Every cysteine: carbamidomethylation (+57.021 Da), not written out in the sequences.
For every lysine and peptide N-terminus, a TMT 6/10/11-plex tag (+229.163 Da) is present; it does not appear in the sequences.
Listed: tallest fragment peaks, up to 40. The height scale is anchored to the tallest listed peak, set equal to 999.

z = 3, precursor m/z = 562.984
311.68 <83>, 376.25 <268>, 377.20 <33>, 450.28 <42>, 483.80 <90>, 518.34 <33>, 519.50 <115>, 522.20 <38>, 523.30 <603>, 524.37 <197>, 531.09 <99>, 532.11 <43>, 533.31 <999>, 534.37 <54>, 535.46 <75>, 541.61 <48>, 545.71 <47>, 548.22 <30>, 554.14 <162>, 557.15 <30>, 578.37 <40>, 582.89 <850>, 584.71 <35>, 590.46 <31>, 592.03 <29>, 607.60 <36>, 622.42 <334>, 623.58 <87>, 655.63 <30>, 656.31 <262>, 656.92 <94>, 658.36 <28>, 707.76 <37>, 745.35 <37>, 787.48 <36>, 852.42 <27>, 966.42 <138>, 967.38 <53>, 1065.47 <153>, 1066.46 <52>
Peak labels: {"y1": 376.25, "y2": 523.30, "y3": 622.42, "y3^2+": 311.68, "y9^2+": 590.46, "b5": 852.42, "b7": 966.42, "b7^2+": 483.80, "b8": 1065.47, "b8^2+": 533.31, "b9^2+": 582.89, "b10^2+": 656.31, "y1 iso1": 377.20, "y2 iso1": 524.37, "y3 iso1": 623.58, "b7 iso1": 967.38, "b8 iso1": 1066.46}
Leading candidate: YDTGWGGVVFK
How sure: 0.99
Mods: only the fixed ones
Explained intensity: 78%
Bonds covered: 6 of 10
Source protein: NAD-dependent dihydropyrimidine dehydrogenase subunit PreA (preA, Q8X643)
Location: 37-47
Neutral mass: 1685.930 Da
Order not fixed by the main ion series: Y1-D2, T3-W5

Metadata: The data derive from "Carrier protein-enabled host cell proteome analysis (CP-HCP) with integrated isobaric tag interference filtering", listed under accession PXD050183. The sample was prepared from Escherichia coli. The sample: strain: DH5-alpha; material: cell lysate digest; medium: LB broth. The protease used was trypsin. Mass spectrometer Orbitrap Fusion, fragmentation CID. Low-resolution MS/MS; allow 0.5 m/z on fragment masses.